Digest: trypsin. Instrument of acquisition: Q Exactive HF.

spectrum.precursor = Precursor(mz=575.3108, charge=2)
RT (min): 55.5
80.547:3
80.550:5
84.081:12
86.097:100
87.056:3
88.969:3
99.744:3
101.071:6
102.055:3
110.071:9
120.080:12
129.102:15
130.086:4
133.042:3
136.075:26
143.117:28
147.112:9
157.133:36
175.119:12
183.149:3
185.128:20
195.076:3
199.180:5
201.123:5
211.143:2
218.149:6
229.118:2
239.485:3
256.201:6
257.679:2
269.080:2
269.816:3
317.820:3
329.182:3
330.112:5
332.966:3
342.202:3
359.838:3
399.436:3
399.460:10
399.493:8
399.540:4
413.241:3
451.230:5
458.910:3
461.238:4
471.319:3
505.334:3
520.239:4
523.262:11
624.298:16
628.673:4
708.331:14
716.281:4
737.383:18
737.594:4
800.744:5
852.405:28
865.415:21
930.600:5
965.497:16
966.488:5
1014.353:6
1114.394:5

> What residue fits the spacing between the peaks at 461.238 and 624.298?
The distance between the peaks is 163.060, which fits the residue mass of tyrosine (Y), 163.063.

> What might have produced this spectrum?
ALLDLYNEAK (secure)

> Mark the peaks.
84.081 (imm K-NH3); 86.097 (imm L/I); 87.056 (imm N); 102.055 (imm E); 129.102 (y1-H2O); 130.086 (y1-NH3); 136.075 (imm Y); 147.112 (y1); 157.133 (a2); 185.128 (b2); 201.123 (y2-NH3); 218.149 (y2); 229.118 (LD internal); 329.182 (y3-H2O); 342.202 (LLD internal); 413.241 (b4); 461.238 (y4); 520.239 (LYNE internal); 624.298 (y5); 737.383 (y6); 852.405 (y7); 965.497 (y8)

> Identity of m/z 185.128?
The peak at m/z 185.128 is b2: the first 2 residues (AL), charge 1+.